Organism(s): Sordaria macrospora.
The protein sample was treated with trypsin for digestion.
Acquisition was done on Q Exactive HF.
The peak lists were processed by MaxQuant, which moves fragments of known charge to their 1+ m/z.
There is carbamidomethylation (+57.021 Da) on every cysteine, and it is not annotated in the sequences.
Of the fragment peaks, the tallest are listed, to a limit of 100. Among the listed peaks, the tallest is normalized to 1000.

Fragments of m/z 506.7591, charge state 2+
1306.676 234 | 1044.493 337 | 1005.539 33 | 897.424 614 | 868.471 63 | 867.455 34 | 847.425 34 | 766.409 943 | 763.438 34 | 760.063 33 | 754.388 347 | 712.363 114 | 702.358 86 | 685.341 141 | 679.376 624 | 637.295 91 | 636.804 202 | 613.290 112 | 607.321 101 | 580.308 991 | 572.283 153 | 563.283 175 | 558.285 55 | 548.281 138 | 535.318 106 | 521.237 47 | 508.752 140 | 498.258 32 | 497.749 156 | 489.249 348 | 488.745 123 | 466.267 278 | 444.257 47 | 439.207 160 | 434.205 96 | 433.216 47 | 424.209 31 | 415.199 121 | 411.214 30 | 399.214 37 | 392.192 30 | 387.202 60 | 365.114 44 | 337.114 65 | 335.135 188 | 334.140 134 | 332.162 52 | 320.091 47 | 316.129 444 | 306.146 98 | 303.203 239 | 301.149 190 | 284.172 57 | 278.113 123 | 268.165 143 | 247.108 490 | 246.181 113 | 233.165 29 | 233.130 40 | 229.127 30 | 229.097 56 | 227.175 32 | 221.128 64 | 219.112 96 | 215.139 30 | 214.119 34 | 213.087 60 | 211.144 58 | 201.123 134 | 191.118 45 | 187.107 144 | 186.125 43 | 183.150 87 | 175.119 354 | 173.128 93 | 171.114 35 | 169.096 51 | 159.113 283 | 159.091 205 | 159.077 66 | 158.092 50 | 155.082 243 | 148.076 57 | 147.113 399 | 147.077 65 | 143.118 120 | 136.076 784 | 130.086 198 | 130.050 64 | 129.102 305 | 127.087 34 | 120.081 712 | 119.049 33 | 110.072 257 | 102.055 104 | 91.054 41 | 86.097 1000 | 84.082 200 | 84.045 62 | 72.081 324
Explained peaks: y1 +K (147.11), y2 +V (246.18), y3 +G (303.20), y4 +Y (466.27), y5 +N (580.31), y6 +V (679.38), y7 +S (766.41), b2 +(+27.99)-FA (247.11), b3 +S (334.14), y1-H2O (129.10), y1-NH3 (130.09), y5-NH3 (563.28), b2-H2O (229.10), b3-H2O (316.13), b4-H2O (415.20), a1 (148.08), a2 (219.11), a3 (306.15), p-H2O++ (497.75), internal AS (159.08), internal SV-CO (159.11), internal SV-H2O (169.10), internal VN-CO (186.13), internal SV (187.11), internal VN (214.12), internal NY (278.11), internal SVN (301.15), internal NYG (335.14), internal VNYG (434.21), immonium V (72.08), immonium K-NH3 (84.08), immonium F (120.08), immonium Y (136.08)
Proposed peptide: (+27.99)-FASVNYGVK (confidence 75%)